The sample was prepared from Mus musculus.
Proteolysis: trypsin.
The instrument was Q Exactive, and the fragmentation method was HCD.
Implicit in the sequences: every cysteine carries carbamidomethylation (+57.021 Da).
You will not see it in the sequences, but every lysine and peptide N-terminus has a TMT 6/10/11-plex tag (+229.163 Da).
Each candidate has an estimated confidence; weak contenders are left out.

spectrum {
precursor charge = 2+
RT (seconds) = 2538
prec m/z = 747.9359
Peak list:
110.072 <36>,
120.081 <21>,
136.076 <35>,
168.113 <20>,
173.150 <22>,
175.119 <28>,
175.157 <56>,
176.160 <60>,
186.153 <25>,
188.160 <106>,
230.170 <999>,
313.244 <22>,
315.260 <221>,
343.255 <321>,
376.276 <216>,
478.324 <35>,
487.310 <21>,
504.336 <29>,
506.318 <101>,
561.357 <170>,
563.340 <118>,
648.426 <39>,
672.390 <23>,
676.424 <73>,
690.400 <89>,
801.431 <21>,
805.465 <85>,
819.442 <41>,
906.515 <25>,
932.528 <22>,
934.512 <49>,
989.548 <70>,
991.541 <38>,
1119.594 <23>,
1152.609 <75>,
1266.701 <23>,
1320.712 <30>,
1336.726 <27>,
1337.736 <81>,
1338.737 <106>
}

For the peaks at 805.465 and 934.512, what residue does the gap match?
The gap equals 129.047 and corresponds to glutamate (E), which has a residue mass of 129.043.

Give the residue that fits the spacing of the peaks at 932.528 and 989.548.
Spacing 57.020 -> glycine (G), residue mass 57.021.

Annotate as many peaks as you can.
376.276 [y1]; 504.336 [y2]; 561.357 [y3]; 690.400 [y4]; 819.442 [y5]; 932.528 [y6]; 989.548 [y7]; 1152.609 [y8]; 343.255 [b1]; 506.318 [b2]; 563.340 [b3]; 676.424 [b4]; 805.465 [b5]; 934.512 [b6]; 1119.594 [b8]; 487.310 [y2-NH3]; 672.390 [y4-H2O]; 801.431 [y5-H2O]; 315.260 [a1]; 478.324 [a2]; 648.426 [a4]; 906.515 [a6]; 136.076 [imm(Y)]; 230.170 [whole tag]

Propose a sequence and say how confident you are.
LYGLEEGQK [99%]